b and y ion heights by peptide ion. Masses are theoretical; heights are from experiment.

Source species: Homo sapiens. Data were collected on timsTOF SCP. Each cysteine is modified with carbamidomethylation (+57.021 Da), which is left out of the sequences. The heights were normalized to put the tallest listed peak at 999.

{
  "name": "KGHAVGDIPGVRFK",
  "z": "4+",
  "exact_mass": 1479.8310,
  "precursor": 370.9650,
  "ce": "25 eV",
  "peaks": [[303.690,574,"y5++"],[323.183,267,"b3"],[333.172,534,"b7++"],[352.216,999,"y6++"],[394.220,381,"b4"],[450.282,420,"y3"],[549.351,297,"y4"],[550.310,232,"b6"],[606.372,519,"y5"],[665.337,406,"b7"],[703.425,687,"y6"],[816.509,500,"y7"],[988.557,282,"y9"]]
}

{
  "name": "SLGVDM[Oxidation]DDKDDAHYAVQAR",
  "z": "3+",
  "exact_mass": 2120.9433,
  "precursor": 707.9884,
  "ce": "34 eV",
  "peaks": [[258.145,240,"b3"],[357.213,397,"b4"],[374.215,445,"y3"],[422.725,432,"y7++"],[458.243,423,"y8++"],[472.240,209,"b5"],[473.283,297,"y4"],[515.757,641,"y9++"],[544.320,999,"y5"],[637.318,175,"y11++"],[694.831,410,"y12++"],[707.383,419,"y6"],[708.291,633,"b13++"],[734.303,297,"b7"],[752.345,393,"y13++"],[789.822,358,"b14++"],[825.862,371,"y14++"],[844.442,166,"y7"],[849.329,366,"b8"],[883.376,799,"y15++"],[915.480,301,"y8"],[932.910,401,"y16++"],[938.905,445,"b17++"],[961.421,476,"y17++"],[974.423,419,"b18++"],[1092.451,196,"b10"],[1278.515,231,"b12"],[1415.574,96,"b13"]]
}

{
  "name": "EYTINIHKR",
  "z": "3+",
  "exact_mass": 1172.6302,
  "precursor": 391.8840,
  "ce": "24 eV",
  "peaks": [[303.214,299,"y2"],[334.204,562,"y5++"],[390.746,494,"y6++"],[394.161,359,"b3"],[440.273,469,"y3"],[441.269,522,"y7++"],[507.245,249,"b4"],[553.357,999,"y4"],[667.400,700,"y5"],[780.484,267,"y6"],[881.532,178,"y7"]]
}

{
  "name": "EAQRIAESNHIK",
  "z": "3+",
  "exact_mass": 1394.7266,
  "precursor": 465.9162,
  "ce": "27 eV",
  "peaks": [[260.197,235,"y2"],[299.669,147,"y5++"],[329.146,91,"b3"],[364.190,132,"y6++"],[397.256,124,"y3"],[399.709,115,"y7++"],[443.225,113,"b8++"],[485.247,339,"b4"],[511.299,142,"y4"],[534.301,262,"y9++"],[568.776,189,"b10++"],[598.331,999,"y5"],[625.318,128,"b11++"],[633.849,196,"y11++"],[669.368,86,"b6"],[727.373,509,"y6"],[798.410,311,"y7"],[885.442,64,"b8"],[911.495,120,"y8"],[999.485,63,"b9"]]
}

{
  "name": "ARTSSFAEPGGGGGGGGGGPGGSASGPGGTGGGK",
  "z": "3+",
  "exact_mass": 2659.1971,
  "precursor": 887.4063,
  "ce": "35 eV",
  "peaks": [[261.156,687,"y3"],[318.177,475,"y4"],[419.225,559,"y5"],[572.273,758,"y15++"],[588.276,963,"b13++"],[616.786,786,"b14++"],[629.295,559,"y17++"],[630.321,595,"y8"],[687.342,680,"y9"],[721.363,475,"b7"],[771.848,559,"y22++"],[774.374,418,"y10"],[800.359,751,"y23++"],[850.405,468,"b8"],[864.888,836,"b22++"],[905.907,999,"y26++"],[908.404,453,"b23++"],[987.438,914,"b25++"],[989.465,262,"y13"],[1118.522,354,"b12"],[1143.539,503,"y15"],[1200.560,545,"y16"]]
}

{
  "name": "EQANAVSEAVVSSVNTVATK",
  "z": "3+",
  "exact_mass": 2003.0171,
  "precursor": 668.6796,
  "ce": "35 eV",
  "peaks": [[258.108,316,"b2"],[317.182,264,"y6++"],[319.198,399,"y3"],[329.146,357,"b3"],[418.266,409,"y4"],[443.188,239,"b4"],[503.282,284,"y10++"],[514.226,708,"b5"],[519.314,330,"y5"],[552.817,257,"y11++"],[588.335,146,"y12++"],[613.294,378,"b6"],[633.357,583,"y6"],[700.326,527,"b7"],[732.425,607,"y7"],[819.457,173,"y8"],[829.369,381,"b8"],[900.406,649,"b9"],[906.489,999,"y9"],[999.474,278,"b10"],[1005.557,239,"y10"],[1098.543,87,"b11"],[1104.626,337,"y11"],[1175.663,260,"y12"],[1391.738,160,"y14"]]
}

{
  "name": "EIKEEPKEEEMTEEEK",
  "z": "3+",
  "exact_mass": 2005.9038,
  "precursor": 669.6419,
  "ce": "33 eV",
  "peaks": [[276.155,939,"y2"],[405.198,417,"y3"],[492.256,729,"b8++"],[500.271,385,"b4"],[556.777,921,"b9++"],[621.298,412,"b10++"],[629.314,481,"b5"],[635.288,115,"y5"],[641.279,289,"y10++"],[689.806,999,"y11++"],[754.327,426,"y12++"],[766.329,609,"y6"],[801.864,609,"b13++"],[818.848,697,"y13++"],[854.462,165,"b7"],[866.385,600,"b14++"],[882.896,431,"y14++"],[895.371,261,"y7"],[930.906,358,"b15++"],[939.438,362,"y15++"],[983.504,252,"b8"],[1024.414,302,"y8"],[1153.457,422,"y9"]]
}

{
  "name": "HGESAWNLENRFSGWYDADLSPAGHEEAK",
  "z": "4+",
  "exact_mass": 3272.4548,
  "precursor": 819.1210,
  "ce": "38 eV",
  "peaks": [[334.643,334,"b6++"],[411.162,269,"b4"],[419.706,999,"y8++"],[448.206,286,"b8++"],[463.222,368,"y9++"],[476.235,224,"y4"],[512.728,280,"b9++"],[577.278,286,"y11++"],[612.796,323,"y12++"],[613.294,306,"y5"],[668.279,224,"b6"],[670.310,224,"y13++"],[670.315,277,"y6"],[721.334,246,"b12++"],[741.353,342,"y7"],[764.850,255,"b13++"],[782.322,198,"b7"],[793.361,340,"b14++"],[838.405,498,"y8"],[886.400,325,"b15++"],[925.437,272,"y9"],[967.932,144,"b16++"],[990.442,252,"y18++"],[1025.446,201,"b17++"],[1038.521,221,"y10"],[1060.964,371,"b18++"],[1068.493,147,"y19++"],[1118.478,232,"b19++"],[1153.548,127,"y11"],[1218.536,286,"b21++"],[1224.585,178,"y12"]]
}

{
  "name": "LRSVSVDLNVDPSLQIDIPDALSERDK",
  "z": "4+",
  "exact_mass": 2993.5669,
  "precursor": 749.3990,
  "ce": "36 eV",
  "peaks": [[379.214,372,"b7++"],[409.722,372,"y7++"],[435.756,547,"b8++"],[456.293,104,"b4"],[492.777,565,"b9++"],[515.762,372,"y9++"],[542.311,999,"b10++"],[543.325,221,"b5"],[547.283,622,"y4"],[572.304,570,"y10++"],[629.817,584,"y11++"],[634.315,471,"y5"],[642.393,801,"b6"],[748.409,184,"b14++"],[750.389,485,"y13++"],[757.420,584,"b7"],[806.931,113,"y14++"],[818.437,396,"y7"],[850.447,537,"y15++"],[870.504,434,"b8"],[898.973,523,"y16++"],[933.464,292,"y8"],[956.487,420,"y17++"],[984.547,330,"b9"],[1030.516,278,"y9"],[1083.616,288,"b10"],[1143.600,254,"y10"],[1198.643,250,"b11"],[1258.627,207,"y11"]]
}

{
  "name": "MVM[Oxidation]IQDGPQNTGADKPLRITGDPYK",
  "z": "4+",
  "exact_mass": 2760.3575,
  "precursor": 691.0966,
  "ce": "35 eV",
  "peaks": [[310.176,999,"y2"],[378.152,573,"b3"],[407.229,981,"y3"],[491.236,495,"b4"],[619.294,721,"b5"],[765.917,869,"y14++"],[850.393,860,"b16++"],[873.463,513,"y16++"],[1130.497,478,"b10"]]
}

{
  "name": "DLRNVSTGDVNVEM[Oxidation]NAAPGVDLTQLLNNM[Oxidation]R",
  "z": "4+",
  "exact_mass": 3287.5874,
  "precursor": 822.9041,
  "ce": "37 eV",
  "peaks": [[436.197,434,"y3"],[452.737,613,"y7++"],[550.240,291,"y4"],[586.289,779,"b11++"],[598.331,529,"b5"],[635.823,999,"b12++"],[663.324,529,"y5"],[685.363,458,"b6"],[700.344,399,"b13++"],[743.888,505,"y13++"],[773.862,725,"b14++"],[776.408,910,"y6"],[779.406,844,"y14++"],[786.410,666,"b7"],[843.432,553,"b8"],[866.402,500,"b16++"],[904.467,214,"y7"],[945.464,862,"y17++"],[958.459,327,"b9"],[1005.515,434,"y8"],[1057.527,482,"b10"],[1171.570,380,"b11"],[1270.639,309,"b12"],[1389.715,375,"y12"]]
}